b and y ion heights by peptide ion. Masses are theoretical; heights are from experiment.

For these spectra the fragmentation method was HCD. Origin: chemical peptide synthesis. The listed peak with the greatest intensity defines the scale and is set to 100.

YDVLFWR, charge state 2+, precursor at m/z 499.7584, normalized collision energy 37
175.119 64 y1+
279.098 93 b2+
361.198 23 y2+
378.166 11 b3+
491.250 20 b4+
508.267 86 y3+
621.351 100 y4+
720.419 99 y5+
835.446 75 y6+

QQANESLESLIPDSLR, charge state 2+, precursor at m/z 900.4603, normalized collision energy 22
175.119 2 y1+
257.124 5 b2+
328.162 2 b3+
375.235 3 y3+
442.204 1 b4+
571.247 3 b5+
587.315 100 y5+
658.279 1 b6+
700.399 18 y6+
771.363 2 b7+
813.483 5 y7+
987.438 1 b9+
1029.557 12 y9+
1100.522 6 b10+
1142.642 5 y10+
1213.606 23 b11+
1229.674 9 y11+
1358.716 3 y12+
1472.759 4 y13+
1543.796 7 y14+

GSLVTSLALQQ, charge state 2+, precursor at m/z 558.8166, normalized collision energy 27
145.061 1 b2+
147.076 100 y1+
258.145 57 b3+
275.135 70 y2+
357.213 34 b4+
388.219 31 y3+
458.261 15 b5+
459.256 35 y4+
545.293 6 b6+
572.340 15 y5+
658.377 7 b7+
659.372 18 y6+
729.414 13 b8+
760.420 29 y7+
842.498 8 b9+
859.488 6 y8+
970.557 4 b10+

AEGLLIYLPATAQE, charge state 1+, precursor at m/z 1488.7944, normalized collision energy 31
258.108 12 b3+
276.119 10 y2+
347.156 4 y3+
371.193 12 b4+
448.204 7 y4+
484.277 25 b5+
597.361 21 b6+
616.294 100 y6+
729.378 24 y7+
760.424 34 b7+
873.508 8 b8+
892.441 2 y8+

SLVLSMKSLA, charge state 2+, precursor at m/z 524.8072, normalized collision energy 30
201.123 100 b2+
203.139 3 y2+
300.192 52 b3+
413.276 4 b4+
418.266 14 y4+
424.749 2 y8++
500.308 2 b5+
549.307 12 y5+
636.339 52 y6+
749.423 50 y7+
759.443 10 b7+
846.475 11 b8+
848.491 27 y8+

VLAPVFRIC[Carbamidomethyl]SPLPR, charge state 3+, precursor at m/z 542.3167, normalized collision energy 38
175.119 6 y1+
213.160 42 b2+
272.172 7 y2+
284.197 4 b3+
482.309 8 y4+
499.782 3 y8++
569.341 5 y5+
573.316 33 y9++
622.850 34 y10++
671.377 100 y11++
706.895 91 y12++
729.371 9 y6+
763.437 24 y13++
842.455 11 y7+

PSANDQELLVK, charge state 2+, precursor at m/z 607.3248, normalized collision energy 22
147.113 57 y1+
185.092 54 b2+
246.181 44 y2+
256.129 23 b3+
359.265 22 y3+
370.172 18 b4+
472.349 25 y4+
485.199 47 b5+
515.282 10 y9++
601.392 6 y5+
729.451 76 y6+
742.300 6 b7+
844.477 22 y7+
855.384 27 b8+
958.520 43 y8+
968.468 46 b9+
1029.557 100 y9+
1067.537 41 b10+
1116.589 75 y10+

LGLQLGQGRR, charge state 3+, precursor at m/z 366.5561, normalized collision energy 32
171.113 13 b2+
175.119 16 y1+
287.164 8 y5++
343.706 19 y6++
388.242 2 y3+
407.736 27 y7++
412.255 1 b4+
464.278 20 y8++
492.789 100 y9++
516.300 1 y4+
573.322 9 y5+
686.406 5 y6+
814.464 1 y7+

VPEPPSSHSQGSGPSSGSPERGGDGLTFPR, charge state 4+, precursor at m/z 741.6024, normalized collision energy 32
197.128 9 b2+
272.172 1 y2+
326.171 7 b3+
538.286 2 y10++
572.948 4 y17+++
591.955 1 y18+++
624.286 1 b13++
651.333 5 y12++
690.393 13 y6+
694.849 2 y13++
723.360 7 y14++
757.356 2 y23+++
766.876 7 y15++
810.392 7 y16++
815.378 2 y25+++
847.729 13 y26+++
849.057 2 b27+++
858.919 9 y17++
880.080 67 y27+++
880.398 100 b19++
887.429 8 y18++
918.432 3 b9+
919.463 1 y9+
923.094 2 y28+++
930.945 3 y19++
955.445 2 y29+++
959.456 10 y20++
1023.485 3 y21++
1067.001 6 y22++
1271.089 2 y26++